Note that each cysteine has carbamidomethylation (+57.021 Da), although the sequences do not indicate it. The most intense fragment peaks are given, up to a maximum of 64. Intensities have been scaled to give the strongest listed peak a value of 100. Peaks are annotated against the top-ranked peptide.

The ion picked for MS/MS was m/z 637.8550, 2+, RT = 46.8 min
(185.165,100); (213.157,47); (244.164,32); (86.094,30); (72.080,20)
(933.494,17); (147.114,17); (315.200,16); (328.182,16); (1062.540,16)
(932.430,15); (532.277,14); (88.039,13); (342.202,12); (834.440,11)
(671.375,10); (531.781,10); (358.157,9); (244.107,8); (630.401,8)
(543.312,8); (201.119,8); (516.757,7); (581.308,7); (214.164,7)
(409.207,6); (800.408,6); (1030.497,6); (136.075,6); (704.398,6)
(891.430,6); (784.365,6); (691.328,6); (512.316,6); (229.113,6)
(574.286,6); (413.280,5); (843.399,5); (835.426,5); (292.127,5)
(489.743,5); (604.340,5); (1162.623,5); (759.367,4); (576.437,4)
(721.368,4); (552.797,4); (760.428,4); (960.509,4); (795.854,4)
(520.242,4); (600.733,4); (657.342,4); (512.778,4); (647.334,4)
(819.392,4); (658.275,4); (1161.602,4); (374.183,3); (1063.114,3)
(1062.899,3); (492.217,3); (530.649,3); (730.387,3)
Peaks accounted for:
mz,ion
147.114,y1
244.164,y2
315.200,y3
543.312,y5
671.375,y6
834.440,y7
933.494,y8
1062.540,y9
531.781,y9(2+)
1161.602,y10
581.308,y10(2+)
213.157,b2
342.202,b3
604.340,b5
960.509,b8
409.207,y7-17(2+)
185.165,a2
292.127,internal YQ
520.242,internal EVYQ
72.080,immonium V
86.094,immonium L/I
136.075,immonium Y
Candidates: {"LVEVYQEVAPK": "99%"}
Precursor mass error: +2.9 ppm
Cleavages seen: 9 of 10
From protein: protein-disulfide reductase (L484_027762, W9S1Q2)
Precursor neutral mass: 1273.695 Da
Residues the ladder does not order: E7-V8

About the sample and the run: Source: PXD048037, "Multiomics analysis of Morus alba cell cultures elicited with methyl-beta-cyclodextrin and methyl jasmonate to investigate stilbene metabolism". Species sampled: Morus alba. Experimental condition: material: suspension culture cells; extract: total protein, phenol extraction, tryptic digest; time: 48 h. Proteolytic enzyme: trypsin. Instrument used: 6550 iFunnel Q-TOF LC/MS. Fragmentation used: CID.